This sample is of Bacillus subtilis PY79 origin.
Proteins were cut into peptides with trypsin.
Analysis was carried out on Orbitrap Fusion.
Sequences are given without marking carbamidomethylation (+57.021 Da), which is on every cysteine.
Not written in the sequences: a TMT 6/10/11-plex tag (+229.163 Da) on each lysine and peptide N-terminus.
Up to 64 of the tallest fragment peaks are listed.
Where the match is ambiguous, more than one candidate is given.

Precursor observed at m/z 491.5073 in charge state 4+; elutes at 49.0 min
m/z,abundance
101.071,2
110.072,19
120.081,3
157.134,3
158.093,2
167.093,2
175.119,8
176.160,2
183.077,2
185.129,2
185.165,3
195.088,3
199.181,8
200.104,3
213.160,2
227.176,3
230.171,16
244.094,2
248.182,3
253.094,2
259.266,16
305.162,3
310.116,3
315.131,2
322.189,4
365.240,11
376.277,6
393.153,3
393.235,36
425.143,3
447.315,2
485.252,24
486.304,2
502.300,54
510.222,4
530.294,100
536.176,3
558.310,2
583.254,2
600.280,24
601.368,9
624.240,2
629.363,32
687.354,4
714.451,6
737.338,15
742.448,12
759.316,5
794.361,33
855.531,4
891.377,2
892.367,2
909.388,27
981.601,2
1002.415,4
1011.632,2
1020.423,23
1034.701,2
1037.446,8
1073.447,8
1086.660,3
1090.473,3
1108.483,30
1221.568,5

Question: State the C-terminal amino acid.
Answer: Arginine, written R.

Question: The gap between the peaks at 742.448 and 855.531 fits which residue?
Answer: The observed gap, 113.083, agrees with the residue mass of leucine or isoleucine (L/I), 113.084.

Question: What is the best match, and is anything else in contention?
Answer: YHVIIAQDGHDYFR (confidence 0.99)

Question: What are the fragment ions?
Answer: b2 530.294; a2 502.300; b1 393.235; y6 794.361; b3 629.363; y9 1108.483; y7 909.388; y4 600.280; y3 485.252; y8-NH3 1020.423; imm. H 110.072; cleaved tag 230.171; y5 737.338; b4 742.448; a1 365.240; a3 601.368; y8 1037.446; y1 175.119; internal II-CO 199.181; a4 714.451; y10 1221.568; y8-H2O^2 510.222; b5 855.531; y2 322.189; internal VI-CO 185.165; y2-NH3 305.162; internal II 227.176; y9-H2O 1090.473; internal AQ 200.104; internal IA-CO 157.134; internal DGH 310.116; internal DGHD 425.143; internal GH 195.088; imm. F 120.081; y7-H2O 891.377; imm. Q 101.071; y7-NH3 892.367; internal QD 244.094; internal GH-CO 167.093; y4-NH3 583.254; internal AQD 315.131; internal HD 253.094; y1-NH3 158.093; internal IA 185.129; internal VI 213.160